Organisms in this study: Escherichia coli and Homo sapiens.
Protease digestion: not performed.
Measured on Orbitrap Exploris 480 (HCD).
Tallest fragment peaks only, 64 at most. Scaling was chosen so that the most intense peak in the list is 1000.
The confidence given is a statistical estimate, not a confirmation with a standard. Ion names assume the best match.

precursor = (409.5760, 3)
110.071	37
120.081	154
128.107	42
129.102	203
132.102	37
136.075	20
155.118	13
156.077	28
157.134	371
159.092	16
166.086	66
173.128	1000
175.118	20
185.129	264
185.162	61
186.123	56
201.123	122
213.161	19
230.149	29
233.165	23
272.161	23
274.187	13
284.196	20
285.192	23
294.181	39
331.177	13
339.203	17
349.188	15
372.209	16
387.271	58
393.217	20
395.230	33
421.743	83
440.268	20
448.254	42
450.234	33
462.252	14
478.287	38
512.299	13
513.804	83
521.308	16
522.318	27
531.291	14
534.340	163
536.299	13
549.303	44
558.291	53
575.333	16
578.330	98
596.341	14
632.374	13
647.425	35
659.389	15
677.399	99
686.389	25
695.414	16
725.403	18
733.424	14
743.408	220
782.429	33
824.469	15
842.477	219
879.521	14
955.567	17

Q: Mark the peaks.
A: 166.09 -> y1 +F; 294.18 -> y2 +K; 395.23 -> y3 +T; 558.29 -> y4 +Y; 686.39 -> y5 +K; 743.41 -> y6 +G; 372.21 -> y6²⁺; 842.48 -> y7 +V; 421.74 -> y7²⁺; 955.57 -> y8 +L; 478.29 -> y8²⁺; 513.80 -> y9²⁺ +A; 201.12 -> b2 +SI; 272.16 -> b3 +A; 725.40 -> y6-H2O; 824.47 -> y7-H2O; 522.32 -> b10-H2O²⁺; 173.13 -> a2; 157.13 -> int(IA-CO); 185.13 -> int(IA); 186.12 -> int(GK); 213.16 -> int(LV); 230.15 -> int(TK); 284.20 -> int(ALV); 285.19 -> int(VGK); 349.19 -> int(GKY); 393.22 -> int(KYT); 448.25 -> int(VGKY); 450.23 -> int(GKYT); 521.31 -> int(KYTK); 120.08 -> imm. F; 136.08 -> imm. Y

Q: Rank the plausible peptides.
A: SIALVGKYTKF - 0.99

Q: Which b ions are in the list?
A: b2 and b3.

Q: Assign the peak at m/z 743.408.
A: m/z: 743.408 | Ion: y6 | Description: the last 6 residues (GKYTKF), charge 1+